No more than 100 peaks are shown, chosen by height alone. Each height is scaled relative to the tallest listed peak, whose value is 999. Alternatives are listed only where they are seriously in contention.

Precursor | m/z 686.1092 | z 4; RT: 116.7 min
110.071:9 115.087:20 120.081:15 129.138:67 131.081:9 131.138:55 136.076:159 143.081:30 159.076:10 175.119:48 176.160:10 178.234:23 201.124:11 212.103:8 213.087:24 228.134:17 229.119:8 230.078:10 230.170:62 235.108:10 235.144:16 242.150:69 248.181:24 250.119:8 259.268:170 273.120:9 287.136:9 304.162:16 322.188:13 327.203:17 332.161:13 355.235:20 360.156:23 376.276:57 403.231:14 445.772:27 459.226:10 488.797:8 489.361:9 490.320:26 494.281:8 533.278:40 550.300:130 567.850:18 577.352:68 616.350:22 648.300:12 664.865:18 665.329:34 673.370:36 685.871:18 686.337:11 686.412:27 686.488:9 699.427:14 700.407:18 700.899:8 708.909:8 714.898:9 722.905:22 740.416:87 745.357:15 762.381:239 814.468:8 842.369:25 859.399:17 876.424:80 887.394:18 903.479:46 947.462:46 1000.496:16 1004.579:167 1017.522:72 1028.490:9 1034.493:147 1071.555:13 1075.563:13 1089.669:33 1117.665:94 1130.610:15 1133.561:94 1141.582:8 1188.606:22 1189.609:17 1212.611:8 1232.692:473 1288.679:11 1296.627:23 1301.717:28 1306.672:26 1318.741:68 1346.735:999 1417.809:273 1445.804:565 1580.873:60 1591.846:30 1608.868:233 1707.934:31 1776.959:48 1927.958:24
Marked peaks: 120.081 Imm-F, 129.138 reporter, 131.081 int SA-CO, 131.138 reporter, 136.076 Imm-Y, 159.076 int SA, 175.119 y1, 201.124 int ID-CO, 212.103 int NP, 213.087 int PD, 228.134 int NI, 229.119 int ID, 230.078 int DN, 230.170 cleaved tag, 273.120 int SAN, 287.136 y2-NH3, 304.162 y2, 360.156 int PDF, 403.231 y3, 445.772 b4++, 459.226 int PDFV, 494.281 b5-NH3++, 533.278 b3, 550.300 y4, 648.300 y5-NH3, 664.865 b8-H2O++, 665.329 y5, 714.898 b9-NH3++, 745.357 y6-NH3, 762.381 y6, 859.399 y7-NH3, 876.424 y7, 947.462 y8, 1004.579 b5, 1034.493 y9, 1089.669 a6, 1117.665 b6, 1133.561 y10, 1232.692 b7, 1296.627 y11, 1318.741 a8, 1346.735 b8, 1417.809 a9, 1445.804 b9, 1580.873 a10, 1591.846 b10-NH3, 1608.868 b10, 1707.934 b11, 1776.959 b12-H2O
Hits:
1) [TMT6plex]-STDK[TMT6plex]NIDNVYVSANPDFVER	0.99
Modifications: a TMT 6/10/11-plex tag on the N-terminus and a TMT 6/10/11-plex tag on K4; Formula: C114[13C]8H191N29[15N]2O40; Precursor mass error: +0.1 ppm; Matched intensity: 78%; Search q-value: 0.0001; Precursor neutral mass: 2740.408 Da; Order taken from the database: S1-D3

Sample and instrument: Sample organism: Bacillus subtilis PY79. Sample details: strain: PY79; material: mature spores; extract: high pH reversed-phase peptide fraction; fraction: 3. enzyme=trypsin. Measured on Orbitrap Fusion.